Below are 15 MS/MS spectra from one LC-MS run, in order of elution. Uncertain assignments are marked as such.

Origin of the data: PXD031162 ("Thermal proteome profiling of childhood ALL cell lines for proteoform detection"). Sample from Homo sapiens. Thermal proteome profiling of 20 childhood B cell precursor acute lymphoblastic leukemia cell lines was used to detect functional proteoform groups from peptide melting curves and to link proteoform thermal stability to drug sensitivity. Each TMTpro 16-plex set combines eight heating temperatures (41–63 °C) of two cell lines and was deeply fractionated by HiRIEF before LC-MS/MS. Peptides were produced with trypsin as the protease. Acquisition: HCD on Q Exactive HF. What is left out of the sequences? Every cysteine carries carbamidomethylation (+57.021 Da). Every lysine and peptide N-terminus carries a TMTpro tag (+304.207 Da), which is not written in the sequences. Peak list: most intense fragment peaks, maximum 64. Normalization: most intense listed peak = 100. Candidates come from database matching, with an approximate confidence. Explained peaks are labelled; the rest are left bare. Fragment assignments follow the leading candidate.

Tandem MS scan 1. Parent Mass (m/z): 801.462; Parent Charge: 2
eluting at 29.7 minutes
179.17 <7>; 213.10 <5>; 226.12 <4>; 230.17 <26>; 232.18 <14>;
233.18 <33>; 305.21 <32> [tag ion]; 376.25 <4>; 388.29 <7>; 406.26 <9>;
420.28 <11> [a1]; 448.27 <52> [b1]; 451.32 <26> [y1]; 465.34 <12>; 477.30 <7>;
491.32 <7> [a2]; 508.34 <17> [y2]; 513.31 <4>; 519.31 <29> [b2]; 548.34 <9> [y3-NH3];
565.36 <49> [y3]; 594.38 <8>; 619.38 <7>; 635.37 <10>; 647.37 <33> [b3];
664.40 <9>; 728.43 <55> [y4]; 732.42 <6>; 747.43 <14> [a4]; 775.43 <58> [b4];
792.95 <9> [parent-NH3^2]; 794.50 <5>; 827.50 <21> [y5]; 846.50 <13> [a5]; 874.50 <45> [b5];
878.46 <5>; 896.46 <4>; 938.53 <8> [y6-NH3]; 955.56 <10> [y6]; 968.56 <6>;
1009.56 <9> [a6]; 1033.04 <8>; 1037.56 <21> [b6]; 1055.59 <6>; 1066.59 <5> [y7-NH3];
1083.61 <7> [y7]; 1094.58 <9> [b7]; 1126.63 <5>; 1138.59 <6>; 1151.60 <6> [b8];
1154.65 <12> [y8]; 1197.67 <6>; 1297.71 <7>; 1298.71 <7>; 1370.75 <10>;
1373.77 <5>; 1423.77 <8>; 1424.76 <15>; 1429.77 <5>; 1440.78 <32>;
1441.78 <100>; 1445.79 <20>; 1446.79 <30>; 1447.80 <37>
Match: E[Methyl]AQQVYGGK [90%]
Formula: C59[13C]14H118N14[15N]4O21; Explained intensity: 53%; Cleavages seen: 8 of 8; Protein match: Prostaglandin E synthase 2 (PTGES2, Q9H7Z7)

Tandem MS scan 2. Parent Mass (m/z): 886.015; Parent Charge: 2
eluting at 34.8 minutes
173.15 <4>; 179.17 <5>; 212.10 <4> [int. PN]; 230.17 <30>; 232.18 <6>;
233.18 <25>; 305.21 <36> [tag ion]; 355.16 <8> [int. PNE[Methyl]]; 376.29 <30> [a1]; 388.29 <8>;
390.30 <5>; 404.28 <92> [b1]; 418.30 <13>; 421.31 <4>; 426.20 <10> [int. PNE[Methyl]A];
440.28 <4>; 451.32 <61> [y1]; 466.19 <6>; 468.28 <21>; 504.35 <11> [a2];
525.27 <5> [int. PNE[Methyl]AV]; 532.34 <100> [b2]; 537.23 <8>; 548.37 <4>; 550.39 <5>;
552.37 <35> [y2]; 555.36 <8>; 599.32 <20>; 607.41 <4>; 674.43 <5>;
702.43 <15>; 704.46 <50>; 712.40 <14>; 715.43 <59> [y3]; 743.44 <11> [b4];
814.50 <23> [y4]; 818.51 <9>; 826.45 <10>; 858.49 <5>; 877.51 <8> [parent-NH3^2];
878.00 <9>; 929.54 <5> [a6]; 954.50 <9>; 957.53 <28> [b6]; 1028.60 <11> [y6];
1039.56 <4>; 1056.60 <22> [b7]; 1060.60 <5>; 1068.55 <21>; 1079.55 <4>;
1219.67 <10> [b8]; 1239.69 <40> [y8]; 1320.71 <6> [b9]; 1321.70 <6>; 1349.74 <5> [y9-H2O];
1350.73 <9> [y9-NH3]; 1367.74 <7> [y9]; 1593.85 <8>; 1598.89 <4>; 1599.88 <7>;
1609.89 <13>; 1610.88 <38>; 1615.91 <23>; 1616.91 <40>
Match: VQPNE[Methyl]AVYTK [90%]
Formula: C68[13C]14H133N15[15N]4O23; Explained intensity: 57%; Cleavages seen: 7 of 9; Protein match: Glucose-6-phosphate 1-dehydrogenase (G6PD, P11413)

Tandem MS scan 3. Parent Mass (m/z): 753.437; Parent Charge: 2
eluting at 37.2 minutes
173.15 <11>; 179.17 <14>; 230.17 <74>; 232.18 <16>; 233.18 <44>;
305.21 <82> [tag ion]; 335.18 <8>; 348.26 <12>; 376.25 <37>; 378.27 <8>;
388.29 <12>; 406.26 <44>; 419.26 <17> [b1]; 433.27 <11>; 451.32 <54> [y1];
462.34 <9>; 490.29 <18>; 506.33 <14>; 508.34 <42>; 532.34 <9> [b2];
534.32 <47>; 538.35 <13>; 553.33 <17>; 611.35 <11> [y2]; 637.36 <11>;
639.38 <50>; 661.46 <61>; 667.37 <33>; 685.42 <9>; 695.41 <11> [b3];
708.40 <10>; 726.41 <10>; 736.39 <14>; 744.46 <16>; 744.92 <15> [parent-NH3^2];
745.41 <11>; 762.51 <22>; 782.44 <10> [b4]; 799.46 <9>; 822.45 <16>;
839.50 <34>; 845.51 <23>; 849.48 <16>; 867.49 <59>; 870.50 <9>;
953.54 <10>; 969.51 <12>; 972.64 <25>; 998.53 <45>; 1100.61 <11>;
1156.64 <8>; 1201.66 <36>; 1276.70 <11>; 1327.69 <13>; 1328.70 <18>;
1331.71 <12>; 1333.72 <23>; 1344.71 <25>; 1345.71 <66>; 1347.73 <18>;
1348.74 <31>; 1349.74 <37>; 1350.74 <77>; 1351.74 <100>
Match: NLYSLCK [65%]

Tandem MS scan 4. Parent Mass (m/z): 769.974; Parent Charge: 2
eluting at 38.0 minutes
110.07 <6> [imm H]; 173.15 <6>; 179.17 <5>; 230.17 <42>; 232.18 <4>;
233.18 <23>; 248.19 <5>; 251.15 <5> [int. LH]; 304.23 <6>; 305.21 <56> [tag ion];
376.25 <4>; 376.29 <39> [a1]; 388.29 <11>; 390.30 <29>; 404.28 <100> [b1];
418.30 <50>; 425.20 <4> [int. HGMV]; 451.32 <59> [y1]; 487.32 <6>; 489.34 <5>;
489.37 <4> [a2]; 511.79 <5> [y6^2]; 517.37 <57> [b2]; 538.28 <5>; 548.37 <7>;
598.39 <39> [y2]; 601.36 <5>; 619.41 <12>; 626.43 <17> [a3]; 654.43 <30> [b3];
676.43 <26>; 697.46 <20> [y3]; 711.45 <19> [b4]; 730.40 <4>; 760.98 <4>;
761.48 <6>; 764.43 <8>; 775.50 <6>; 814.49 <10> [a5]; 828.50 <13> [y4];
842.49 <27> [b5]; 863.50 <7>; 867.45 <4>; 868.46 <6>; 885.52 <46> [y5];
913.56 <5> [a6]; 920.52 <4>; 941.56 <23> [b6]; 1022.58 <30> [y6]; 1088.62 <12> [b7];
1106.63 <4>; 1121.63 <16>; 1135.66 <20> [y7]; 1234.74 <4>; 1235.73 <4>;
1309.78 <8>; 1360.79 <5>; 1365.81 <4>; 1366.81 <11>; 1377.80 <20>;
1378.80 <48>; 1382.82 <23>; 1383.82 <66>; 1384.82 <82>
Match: VLHGMVFK [99%]
Formula: C60[13C]14H121N13[15N]4O15S; Explained intensity: 52%; Cleavages seen: 7 of 7; Protein match: T-complex protein 1 subunit theta (CCT8, P50990); Specificity: one end was not made by the enzyme

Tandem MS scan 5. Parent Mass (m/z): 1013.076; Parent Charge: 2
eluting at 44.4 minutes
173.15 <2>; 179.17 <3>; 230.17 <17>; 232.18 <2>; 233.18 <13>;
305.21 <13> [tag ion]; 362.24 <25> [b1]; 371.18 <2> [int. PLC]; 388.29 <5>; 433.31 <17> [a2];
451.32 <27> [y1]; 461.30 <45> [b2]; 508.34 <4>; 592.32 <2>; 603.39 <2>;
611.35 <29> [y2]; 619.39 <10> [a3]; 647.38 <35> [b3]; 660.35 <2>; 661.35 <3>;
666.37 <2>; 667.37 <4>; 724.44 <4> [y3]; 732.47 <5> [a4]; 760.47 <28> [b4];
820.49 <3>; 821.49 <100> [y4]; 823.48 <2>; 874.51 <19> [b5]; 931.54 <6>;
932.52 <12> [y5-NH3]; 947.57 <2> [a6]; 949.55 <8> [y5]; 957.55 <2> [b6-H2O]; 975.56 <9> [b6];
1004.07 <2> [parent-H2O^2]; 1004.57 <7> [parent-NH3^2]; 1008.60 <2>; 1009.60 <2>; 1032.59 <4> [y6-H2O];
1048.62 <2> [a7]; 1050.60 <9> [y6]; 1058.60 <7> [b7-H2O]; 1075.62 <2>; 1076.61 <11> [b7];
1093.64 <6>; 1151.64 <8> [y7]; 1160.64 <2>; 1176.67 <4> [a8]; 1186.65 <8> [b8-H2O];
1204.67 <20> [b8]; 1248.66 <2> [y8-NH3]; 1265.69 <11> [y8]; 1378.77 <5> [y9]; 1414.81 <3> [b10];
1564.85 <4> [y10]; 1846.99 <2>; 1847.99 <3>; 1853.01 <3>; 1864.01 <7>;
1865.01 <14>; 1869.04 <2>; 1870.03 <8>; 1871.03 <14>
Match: GVWLNTTQPLCK [99%]
Formula: C79[13C]14H151N19[15N]4O24S; Explained intensity: 78%; Cleavages seen: 11 of 11; Protein match: Methyl-CpG-binding domain protein 3 (MBD3, O95983); Specificity: one end was not made by the enzyme

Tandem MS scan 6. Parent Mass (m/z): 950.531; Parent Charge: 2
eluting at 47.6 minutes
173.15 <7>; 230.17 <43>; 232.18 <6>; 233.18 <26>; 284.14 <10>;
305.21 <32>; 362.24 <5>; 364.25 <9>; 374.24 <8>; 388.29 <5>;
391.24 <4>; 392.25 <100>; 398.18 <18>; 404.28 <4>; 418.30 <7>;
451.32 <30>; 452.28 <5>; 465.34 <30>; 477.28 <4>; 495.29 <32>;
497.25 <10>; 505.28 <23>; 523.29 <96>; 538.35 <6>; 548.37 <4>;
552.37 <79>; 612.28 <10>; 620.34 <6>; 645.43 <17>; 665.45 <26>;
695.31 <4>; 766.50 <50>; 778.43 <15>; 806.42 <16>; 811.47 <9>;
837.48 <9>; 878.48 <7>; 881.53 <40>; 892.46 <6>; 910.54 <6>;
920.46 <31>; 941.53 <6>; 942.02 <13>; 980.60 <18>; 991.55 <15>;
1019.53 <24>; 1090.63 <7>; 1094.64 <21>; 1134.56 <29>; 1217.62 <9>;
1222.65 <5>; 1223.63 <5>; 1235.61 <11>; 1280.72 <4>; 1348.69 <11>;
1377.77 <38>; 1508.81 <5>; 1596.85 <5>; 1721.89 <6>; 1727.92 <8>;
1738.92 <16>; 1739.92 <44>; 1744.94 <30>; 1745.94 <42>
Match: unidentified

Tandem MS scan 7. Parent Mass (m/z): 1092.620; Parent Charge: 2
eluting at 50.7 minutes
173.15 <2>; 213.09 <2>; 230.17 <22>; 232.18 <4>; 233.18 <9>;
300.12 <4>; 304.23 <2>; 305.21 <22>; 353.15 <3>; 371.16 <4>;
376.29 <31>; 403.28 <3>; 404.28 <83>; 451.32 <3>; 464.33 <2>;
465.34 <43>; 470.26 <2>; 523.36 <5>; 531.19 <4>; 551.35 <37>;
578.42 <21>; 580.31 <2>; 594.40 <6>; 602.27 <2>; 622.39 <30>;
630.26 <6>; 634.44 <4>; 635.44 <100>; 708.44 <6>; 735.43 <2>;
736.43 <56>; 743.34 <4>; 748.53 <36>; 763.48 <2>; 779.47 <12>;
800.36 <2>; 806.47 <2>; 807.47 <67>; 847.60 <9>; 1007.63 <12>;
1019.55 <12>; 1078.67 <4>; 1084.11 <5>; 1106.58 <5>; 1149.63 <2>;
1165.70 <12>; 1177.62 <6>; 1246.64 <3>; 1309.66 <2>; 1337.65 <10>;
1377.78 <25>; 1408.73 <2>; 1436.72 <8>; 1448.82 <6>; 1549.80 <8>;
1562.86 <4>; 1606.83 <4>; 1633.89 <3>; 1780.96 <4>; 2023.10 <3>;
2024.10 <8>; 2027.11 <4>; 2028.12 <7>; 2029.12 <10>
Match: unknown

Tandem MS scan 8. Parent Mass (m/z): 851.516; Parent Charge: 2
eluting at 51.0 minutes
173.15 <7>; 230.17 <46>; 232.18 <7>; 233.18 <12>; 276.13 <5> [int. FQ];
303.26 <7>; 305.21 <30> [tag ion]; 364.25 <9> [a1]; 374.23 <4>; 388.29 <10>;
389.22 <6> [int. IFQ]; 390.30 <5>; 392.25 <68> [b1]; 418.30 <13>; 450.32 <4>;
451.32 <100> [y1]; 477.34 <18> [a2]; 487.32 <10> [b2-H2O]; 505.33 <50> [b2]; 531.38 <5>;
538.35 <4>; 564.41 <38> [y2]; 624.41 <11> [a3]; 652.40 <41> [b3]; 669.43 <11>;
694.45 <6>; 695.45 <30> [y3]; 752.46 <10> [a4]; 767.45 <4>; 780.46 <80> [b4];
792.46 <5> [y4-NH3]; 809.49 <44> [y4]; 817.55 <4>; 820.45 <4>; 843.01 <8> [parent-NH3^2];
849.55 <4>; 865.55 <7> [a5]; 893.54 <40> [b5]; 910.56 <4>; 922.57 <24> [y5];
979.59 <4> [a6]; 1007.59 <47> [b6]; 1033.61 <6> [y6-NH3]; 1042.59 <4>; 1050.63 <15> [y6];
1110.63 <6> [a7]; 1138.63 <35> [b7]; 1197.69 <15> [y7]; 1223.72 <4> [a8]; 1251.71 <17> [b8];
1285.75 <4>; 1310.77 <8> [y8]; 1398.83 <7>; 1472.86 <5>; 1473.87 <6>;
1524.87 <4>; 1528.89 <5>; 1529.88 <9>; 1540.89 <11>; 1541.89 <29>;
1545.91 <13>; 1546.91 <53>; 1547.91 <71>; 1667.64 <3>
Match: SIFQINMIK [99%]
Formula: C66[13C]14H134N14[15N]4O19S; Explained intensity: 67%; Cleavages seen: 8 of 8; Protein match: Inosine-5'-monophosphate dehydrogenase 2 (IMPDH2, P12268); Specificity: one end was not made by the enzyme

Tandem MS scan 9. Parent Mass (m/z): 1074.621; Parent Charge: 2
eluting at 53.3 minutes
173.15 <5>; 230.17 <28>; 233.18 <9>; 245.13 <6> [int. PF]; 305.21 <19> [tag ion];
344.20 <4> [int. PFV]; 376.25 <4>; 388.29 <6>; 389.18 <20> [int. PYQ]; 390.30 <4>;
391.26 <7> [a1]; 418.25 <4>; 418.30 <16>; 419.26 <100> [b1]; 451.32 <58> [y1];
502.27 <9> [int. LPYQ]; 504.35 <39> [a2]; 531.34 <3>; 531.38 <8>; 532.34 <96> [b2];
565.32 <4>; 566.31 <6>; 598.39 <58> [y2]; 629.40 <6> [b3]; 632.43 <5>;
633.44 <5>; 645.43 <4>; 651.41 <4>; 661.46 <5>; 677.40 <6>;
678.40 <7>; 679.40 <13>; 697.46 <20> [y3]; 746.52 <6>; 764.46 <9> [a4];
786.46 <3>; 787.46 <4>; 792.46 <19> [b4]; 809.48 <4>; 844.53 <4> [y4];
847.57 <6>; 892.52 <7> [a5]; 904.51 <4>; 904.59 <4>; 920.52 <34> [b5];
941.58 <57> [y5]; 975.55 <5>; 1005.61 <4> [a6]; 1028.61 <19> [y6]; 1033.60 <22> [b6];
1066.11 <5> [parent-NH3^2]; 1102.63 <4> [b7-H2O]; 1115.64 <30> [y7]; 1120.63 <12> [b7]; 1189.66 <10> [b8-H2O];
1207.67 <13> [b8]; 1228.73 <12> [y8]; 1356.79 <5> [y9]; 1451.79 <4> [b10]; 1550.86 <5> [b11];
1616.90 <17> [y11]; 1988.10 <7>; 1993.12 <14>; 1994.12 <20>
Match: NLPYQISSPFVFK [99%]
Formula: C91[13C]14H160N18[15N]4O25; Explained intensity: 77%; Cleavages seen: 12 of 12; Protein match: Dimethyladenosine transferase (DIMT1, Q9UNQ2); Specificity: one end was not made by the enzyme

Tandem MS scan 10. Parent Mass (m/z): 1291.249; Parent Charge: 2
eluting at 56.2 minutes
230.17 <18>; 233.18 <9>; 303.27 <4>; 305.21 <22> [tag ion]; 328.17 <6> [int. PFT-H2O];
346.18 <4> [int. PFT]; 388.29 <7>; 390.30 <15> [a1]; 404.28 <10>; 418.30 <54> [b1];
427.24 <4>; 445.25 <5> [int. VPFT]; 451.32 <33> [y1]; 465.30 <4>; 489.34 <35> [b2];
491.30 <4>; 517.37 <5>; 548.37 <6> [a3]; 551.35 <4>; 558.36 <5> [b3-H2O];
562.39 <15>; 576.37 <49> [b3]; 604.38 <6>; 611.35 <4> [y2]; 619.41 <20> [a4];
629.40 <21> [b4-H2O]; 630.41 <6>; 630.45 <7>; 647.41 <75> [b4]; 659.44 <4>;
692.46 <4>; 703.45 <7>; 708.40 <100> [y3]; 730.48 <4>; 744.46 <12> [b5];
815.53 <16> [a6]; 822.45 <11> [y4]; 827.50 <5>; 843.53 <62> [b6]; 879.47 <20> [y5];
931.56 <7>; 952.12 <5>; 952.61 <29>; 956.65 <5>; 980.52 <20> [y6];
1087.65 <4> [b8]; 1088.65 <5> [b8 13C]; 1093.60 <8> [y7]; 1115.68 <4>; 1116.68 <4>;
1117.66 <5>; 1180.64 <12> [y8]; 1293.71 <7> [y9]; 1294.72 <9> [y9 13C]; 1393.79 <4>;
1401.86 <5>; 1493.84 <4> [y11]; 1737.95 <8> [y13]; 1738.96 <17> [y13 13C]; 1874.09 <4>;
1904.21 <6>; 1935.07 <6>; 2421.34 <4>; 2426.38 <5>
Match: LASAPVPFTVLSLTGNPCK as its M+1 isotope [99%]
Formula: C105[13C]14H196N24[15N]4O32S; Explained intensity: 75%; Cleavages seen: 16 of 18; Protein match: E3 ubiquitin-protein ligase UBR4 (UBR4, Q5T4S7)

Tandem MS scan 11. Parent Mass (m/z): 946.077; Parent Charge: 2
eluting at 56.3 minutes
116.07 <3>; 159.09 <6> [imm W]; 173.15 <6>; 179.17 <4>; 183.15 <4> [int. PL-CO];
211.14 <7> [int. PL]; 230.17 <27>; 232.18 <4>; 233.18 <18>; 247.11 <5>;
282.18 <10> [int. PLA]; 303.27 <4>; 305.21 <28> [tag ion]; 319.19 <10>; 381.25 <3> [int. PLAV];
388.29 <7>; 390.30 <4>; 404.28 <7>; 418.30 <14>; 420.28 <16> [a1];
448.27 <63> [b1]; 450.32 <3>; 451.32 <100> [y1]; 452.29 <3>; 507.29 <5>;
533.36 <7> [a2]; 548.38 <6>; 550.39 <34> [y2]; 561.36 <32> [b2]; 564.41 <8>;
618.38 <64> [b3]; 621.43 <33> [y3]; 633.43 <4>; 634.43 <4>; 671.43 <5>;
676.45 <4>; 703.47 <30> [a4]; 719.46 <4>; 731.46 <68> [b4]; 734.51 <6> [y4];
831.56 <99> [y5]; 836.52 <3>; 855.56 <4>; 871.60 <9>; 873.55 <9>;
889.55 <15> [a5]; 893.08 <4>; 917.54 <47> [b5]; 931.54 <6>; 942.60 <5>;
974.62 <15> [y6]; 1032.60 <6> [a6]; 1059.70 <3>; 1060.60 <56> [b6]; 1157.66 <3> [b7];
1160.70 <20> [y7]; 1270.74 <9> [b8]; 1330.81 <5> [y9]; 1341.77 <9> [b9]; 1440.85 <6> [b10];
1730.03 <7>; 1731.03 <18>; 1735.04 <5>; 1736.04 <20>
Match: E[Methyl]LGIWE[Methyl]PLAVK [90%]
Formula: C78[13C]14H149N15[15N]4O22; Explained intensity: 76%; Cleavages seen: 10 of 10; Protein match: T-complex protein 1 subunit gamma (CCT3, P49368)

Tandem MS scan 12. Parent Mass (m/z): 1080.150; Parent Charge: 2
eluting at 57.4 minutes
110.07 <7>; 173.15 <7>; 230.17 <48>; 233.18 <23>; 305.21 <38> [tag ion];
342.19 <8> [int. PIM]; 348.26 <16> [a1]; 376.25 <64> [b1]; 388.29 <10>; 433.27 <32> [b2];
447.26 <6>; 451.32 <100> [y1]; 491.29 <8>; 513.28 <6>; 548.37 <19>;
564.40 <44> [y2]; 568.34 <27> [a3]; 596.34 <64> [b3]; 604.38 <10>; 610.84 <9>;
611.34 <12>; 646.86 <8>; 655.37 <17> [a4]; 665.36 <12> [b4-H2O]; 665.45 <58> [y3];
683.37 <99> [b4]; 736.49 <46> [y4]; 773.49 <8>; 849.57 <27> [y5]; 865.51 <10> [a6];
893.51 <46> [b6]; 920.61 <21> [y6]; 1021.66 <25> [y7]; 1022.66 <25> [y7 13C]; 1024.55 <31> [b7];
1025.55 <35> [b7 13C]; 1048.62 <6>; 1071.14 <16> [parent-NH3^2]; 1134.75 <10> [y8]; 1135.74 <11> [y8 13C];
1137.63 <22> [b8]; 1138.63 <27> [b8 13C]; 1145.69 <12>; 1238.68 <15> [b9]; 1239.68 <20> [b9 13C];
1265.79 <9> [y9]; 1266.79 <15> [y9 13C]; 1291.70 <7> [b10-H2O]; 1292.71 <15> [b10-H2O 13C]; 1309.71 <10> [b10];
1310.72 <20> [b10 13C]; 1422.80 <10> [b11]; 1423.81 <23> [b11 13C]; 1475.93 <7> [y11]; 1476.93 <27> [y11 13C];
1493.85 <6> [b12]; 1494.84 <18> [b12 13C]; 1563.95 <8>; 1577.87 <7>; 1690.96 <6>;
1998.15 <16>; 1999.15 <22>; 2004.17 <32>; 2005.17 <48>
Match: AGYSPIMLTALATLK as its M+1 isotope [99%]
Formula: C87[13C]14H170N18[15N]4O26S; Explained intensity: 77%; Cleavages seen: 13 of 14; Protein match: KN motif and ankyrin repeat domain-containing protein 2 (KANK2, Q63ZY3)

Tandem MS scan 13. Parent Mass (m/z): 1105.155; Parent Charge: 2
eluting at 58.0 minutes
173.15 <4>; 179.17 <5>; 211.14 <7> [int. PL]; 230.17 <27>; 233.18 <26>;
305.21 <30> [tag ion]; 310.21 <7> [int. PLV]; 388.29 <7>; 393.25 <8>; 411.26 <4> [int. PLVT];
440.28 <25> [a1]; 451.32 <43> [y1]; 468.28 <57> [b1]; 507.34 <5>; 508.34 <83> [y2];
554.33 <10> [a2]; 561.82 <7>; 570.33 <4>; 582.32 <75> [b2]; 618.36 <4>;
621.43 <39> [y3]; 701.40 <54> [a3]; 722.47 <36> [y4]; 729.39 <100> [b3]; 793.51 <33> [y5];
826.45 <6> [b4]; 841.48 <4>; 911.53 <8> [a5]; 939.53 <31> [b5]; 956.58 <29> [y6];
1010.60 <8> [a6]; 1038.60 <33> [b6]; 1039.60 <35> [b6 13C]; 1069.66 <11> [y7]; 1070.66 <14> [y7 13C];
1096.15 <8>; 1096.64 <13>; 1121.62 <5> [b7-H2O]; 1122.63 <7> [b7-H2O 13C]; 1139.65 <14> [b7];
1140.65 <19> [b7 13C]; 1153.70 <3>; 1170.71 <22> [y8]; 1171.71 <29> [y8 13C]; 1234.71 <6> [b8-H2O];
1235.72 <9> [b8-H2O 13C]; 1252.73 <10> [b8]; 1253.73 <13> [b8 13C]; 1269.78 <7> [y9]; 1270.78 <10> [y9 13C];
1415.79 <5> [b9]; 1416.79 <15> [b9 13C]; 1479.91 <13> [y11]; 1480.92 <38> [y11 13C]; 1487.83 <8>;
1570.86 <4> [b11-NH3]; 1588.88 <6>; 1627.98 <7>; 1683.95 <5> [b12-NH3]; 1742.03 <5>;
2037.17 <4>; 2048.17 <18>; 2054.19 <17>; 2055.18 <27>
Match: YNFPLVTLYATLGK as its M+1 isotope [99%]
Formula: C94[13C]14H168N18[15N]4O26; Explained intensity: 82%; Cleavages seen: 13 of 13; Protein match: Long-chain-fatty-acid--CoA ligase 4 (ACSL4, O60488)

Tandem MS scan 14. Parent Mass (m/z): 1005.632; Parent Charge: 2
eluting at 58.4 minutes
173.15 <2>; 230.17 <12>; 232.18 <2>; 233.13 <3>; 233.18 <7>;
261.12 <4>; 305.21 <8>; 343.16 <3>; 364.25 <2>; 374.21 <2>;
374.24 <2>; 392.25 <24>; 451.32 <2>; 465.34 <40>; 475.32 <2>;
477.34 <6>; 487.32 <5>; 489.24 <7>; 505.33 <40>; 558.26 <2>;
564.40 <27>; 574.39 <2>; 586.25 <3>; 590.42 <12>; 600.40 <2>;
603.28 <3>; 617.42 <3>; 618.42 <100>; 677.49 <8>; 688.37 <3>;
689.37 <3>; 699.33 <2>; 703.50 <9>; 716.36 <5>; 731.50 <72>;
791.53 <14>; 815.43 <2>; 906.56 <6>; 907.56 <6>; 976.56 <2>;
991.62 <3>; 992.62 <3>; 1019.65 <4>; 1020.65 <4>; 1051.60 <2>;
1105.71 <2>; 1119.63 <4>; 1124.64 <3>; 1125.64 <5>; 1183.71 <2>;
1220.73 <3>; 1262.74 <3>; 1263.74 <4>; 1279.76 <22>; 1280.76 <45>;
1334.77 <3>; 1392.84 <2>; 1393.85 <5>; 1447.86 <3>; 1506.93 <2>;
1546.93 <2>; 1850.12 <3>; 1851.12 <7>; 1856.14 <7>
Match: unknown

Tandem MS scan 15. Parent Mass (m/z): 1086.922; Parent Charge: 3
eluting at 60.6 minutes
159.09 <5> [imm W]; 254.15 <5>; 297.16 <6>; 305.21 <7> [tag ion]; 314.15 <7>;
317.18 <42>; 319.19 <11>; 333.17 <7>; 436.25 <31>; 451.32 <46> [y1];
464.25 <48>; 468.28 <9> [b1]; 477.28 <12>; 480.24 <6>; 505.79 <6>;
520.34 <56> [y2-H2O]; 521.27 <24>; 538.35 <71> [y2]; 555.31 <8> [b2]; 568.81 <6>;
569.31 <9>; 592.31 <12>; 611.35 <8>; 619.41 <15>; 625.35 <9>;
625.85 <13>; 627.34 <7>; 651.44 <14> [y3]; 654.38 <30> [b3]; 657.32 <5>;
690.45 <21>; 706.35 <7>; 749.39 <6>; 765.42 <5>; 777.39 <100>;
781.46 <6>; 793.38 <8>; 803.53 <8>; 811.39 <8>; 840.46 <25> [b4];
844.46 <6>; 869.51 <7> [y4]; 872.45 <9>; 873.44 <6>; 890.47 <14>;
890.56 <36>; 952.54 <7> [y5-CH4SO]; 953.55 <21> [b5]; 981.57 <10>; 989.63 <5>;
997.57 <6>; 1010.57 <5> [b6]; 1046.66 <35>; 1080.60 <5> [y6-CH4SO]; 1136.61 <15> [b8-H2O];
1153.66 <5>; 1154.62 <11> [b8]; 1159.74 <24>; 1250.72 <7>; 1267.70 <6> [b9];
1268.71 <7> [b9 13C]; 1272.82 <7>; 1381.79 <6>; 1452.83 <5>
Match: YSVWIGGSILASLSTFQQM[Oxidation]W[Dioxidation]ISK [90%]
Formula: C138[13C]14H234N30[15N]4O42S; Explained intensity: 36%; Cleavages seen: 12 of 22